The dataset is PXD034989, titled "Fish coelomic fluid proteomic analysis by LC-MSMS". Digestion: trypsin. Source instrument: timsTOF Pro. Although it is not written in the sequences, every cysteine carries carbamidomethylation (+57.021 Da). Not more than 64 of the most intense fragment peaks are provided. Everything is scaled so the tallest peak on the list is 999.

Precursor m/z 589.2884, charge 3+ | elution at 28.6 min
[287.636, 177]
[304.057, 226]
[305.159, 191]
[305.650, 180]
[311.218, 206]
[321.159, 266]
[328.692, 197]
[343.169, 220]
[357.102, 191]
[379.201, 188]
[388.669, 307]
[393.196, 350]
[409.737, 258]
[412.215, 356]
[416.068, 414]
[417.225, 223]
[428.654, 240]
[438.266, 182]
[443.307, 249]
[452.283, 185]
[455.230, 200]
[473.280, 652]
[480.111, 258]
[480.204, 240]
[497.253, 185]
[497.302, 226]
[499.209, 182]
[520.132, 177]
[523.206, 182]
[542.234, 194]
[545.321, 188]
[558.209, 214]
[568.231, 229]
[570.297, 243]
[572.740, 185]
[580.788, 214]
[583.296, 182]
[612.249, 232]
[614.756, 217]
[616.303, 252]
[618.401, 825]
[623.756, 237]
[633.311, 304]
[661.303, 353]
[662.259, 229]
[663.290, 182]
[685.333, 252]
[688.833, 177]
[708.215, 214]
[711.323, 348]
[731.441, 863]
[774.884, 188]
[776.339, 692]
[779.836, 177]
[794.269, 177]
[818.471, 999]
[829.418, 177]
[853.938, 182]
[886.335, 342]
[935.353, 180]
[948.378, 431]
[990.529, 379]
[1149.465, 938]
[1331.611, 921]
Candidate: RKDTCDGDSGGPLLFK
Assignment confidence: 0.90
PTMs: only the fixed ones | Chemical formula: C74H120N22O26S | Share of listed intensity explained: 31% | Backbone bonds with an ion: 6 of 15 | Precursor neutral mass: 1764.843 Da
Peak labels: 818.471 [y8], 1149.465 [b11], 731.441 [y7], 776.339 [b6], 948.378 [b8], 990.529 [y10], 661.303 [b5], 388.669 [b6++], 633.311 [a5], 409.737 [y8++], 623.756 [b12++], 614.756 [b12-H2O++]